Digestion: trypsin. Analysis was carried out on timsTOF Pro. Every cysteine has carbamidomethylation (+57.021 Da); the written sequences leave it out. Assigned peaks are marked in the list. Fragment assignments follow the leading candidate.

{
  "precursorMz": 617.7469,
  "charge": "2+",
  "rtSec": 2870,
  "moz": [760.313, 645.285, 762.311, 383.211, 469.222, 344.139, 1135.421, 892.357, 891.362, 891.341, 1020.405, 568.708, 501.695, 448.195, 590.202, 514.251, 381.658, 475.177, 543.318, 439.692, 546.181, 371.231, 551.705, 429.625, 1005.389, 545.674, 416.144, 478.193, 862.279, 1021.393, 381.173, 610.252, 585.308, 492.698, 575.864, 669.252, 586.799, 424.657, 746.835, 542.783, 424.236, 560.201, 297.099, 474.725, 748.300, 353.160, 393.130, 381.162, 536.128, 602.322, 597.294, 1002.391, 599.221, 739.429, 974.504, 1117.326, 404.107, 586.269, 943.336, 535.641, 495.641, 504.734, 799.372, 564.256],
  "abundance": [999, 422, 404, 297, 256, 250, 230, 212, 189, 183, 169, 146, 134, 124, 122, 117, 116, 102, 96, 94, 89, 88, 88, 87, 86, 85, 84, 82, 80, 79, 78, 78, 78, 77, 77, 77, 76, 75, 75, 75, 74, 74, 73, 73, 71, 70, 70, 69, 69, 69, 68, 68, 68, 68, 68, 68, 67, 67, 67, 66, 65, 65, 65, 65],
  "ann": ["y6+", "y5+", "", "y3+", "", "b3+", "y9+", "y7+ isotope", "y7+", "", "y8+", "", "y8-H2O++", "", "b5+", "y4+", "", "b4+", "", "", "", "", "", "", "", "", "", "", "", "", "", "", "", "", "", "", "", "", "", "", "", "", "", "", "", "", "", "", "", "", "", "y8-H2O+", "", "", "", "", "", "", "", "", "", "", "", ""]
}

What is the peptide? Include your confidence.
{"VDEMDMMHAR": "high"}

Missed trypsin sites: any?
Count: 0.

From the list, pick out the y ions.
y3, y4, y5, y6, y7, y8 and y9.

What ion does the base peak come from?
Peak at m/z 760.313, assigned y6+: the last 6 residues (DMMHAR), charge 1+.

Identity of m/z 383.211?
m/z 383.211 = y3+; the last 3 residues (HAR), charge 1+.